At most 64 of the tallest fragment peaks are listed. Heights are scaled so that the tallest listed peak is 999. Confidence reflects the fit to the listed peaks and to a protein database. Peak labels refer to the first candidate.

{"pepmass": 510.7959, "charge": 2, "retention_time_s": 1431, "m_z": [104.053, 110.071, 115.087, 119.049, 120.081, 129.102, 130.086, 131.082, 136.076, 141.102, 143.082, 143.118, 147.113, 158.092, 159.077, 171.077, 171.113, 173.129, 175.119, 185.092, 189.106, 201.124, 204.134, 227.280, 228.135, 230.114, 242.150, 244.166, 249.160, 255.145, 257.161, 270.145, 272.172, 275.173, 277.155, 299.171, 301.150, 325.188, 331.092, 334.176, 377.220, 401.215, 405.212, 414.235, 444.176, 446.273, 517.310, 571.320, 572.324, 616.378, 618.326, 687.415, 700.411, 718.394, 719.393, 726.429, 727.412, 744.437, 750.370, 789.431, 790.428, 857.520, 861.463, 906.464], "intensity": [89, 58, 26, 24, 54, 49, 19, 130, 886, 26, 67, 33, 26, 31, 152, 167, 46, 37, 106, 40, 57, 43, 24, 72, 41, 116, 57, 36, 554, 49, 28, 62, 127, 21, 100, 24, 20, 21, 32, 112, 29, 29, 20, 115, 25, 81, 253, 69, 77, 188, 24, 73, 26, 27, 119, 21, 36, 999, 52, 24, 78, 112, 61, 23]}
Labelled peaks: 744.437 = y8, 136.076 = Y immonium, 249.160 = a2, 517.310 = y5, 616.378 = y6, 334.176 = b3, 857.520 = y9, 175.119 = y1, 277.155 = b2, 446.273 = y4, 687.415 = y7, 143.082 = internal AA, 242.150 = internal LGA, 171.113 = internal LG, 201.124 = internal TV, 228.135 = internal GAV, 173.129 = internal TV-CO, 727.412 = y8-NH3, 143.118 = internal LG-CO, 158.092 = y1-NH3, 377.220 = a4, 257.161 = y2-NH3, 115.087 = internal AA-CO, 299.171 = internal GAVA, 726.429 = y8-H2O, 405.212 = b4
Possible peptides:
#1 YLGAVAATVR | 0.99
Mods: none | Chemical formula: C46H77N13O13 | Calculated mass: 1019.5764 Da | Error: +0.8 ppm | Intensity explained: 64% | Bond coverage: 7 of 9 | Peptide ends: one end was not made by the enzyme | Stretches of unproven order: A7-V9

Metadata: The proteins underwent trypsin digestion. Fragmentation mode: HCD.